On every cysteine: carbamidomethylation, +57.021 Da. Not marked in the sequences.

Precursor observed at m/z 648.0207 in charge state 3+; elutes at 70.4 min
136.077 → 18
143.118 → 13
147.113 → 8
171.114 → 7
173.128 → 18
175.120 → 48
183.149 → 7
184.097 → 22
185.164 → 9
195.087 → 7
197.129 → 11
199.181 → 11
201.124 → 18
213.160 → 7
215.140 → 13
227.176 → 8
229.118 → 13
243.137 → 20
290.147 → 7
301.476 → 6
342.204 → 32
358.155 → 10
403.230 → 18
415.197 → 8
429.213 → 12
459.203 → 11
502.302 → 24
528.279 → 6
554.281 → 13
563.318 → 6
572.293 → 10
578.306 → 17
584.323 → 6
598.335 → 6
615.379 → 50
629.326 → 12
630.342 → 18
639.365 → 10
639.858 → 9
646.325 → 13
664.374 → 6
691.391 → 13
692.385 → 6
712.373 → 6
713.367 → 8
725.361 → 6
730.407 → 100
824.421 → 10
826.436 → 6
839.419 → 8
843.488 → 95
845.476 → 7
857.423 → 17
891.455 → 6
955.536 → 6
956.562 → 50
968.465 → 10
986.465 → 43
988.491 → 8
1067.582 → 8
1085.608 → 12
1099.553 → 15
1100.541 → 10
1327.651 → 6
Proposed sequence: GHYTIGK[+100.0160]EIIDLVLDR [90%]
Monoisotopic mass: 1941.0207 Da; Matched intensity: 73%; Backbone bonds with an ion: 13 of 15; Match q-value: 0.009; Residues the ladder does not order: G1-H2, G6-K7
Marked peaks:
Imm-Y 136.077
internal-IG-CO 143.118
internal-IG 171.114
y(1) 175.120
internal-LV-CO 185.164
b(2) 195.087
internal-TI-H2O 197.129
internal-II-CO 199.181
internal-ID-CO 201.124
internal-LV 213.160
internal-TI 215.140
internal-II 227.176
internal-ID 229.118
y(4)-NH3^2+ 243.137
y(2) 290.147
internal-IID 342.204
b(3) 358.155
y(3) 403.230
b(7)^2+ 429.213
b(4) 459.203
y(4) 502.302
b(5)-H2O 554.281
b(5) 572.293
y(5) 615.379
y(6) 730.407
b(7)-H2O 839.419
y(7) 843.488
b(7) 857.423
y(8) 956.562
b(8)-H2O 968.465
b(8) 986.465
y(9) 1085.608
b(9) 1099.553
b(11) 1327.651

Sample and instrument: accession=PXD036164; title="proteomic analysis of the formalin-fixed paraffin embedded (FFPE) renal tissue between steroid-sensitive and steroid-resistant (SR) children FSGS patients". In terms of species, the sample is from Homo sapiens. Experimental condition: material: kidney biopsy, formalin-fixed paraffin-embedded; clinical group: focal segmental glomerulosclerosis (children). Digestion was done with trypsin. Instrument = Q Exactive HF; fragmentation = HCD.